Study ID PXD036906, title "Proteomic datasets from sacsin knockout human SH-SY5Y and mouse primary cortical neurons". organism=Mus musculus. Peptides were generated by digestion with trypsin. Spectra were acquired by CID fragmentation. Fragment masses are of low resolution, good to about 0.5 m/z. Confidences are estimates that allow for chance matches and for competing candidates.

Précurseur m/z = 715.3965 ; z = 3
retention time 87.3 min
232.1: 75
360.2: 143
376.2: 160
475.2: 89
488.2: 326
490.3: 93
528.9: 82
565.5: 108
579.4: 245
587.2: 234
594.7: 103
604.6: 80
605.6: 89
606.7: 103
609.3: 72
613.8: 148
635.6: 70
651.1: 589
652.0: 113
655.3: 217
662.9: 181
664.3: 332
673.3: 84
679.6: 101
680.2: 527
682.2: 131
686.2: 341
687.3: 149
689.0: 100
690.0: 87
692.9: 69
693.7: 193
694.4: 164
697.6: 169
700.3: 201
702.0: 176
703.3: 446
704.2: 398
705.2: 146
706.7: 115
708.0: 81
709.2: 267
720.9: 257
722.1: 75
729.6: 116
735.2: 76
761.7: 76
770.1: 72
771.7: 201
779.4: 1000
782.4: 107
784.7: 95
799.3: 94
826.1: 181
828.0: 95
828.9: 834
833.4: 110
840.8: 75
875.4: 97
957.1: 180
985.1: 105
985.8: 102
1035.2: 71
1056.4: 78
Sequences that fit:
1. (tmt)-LGELDGEITSTLVVQQGR - 0.90
Error: -0.5 ppm
Backbone bonds with an ion: 10 of 17
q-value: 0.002
Assignments:
y2: 232.1
y3: 360.2
y4: 488.2
y5: 587.2
y6: 686.2
y7: 799.3
y13^2: 694.4
b8: 1056.4
b9^2: 579.4
b11^2: 673.3
b13^2: 779.4
b14^2: 828.9
b16^2: 957.1
b17^2: 985.8
y7-NH3: 782.4
b10-H2O^2: 613.8
b11-H2O^2: 664.3
b12-H2O^2: 720.9
y6 M+1: 687.3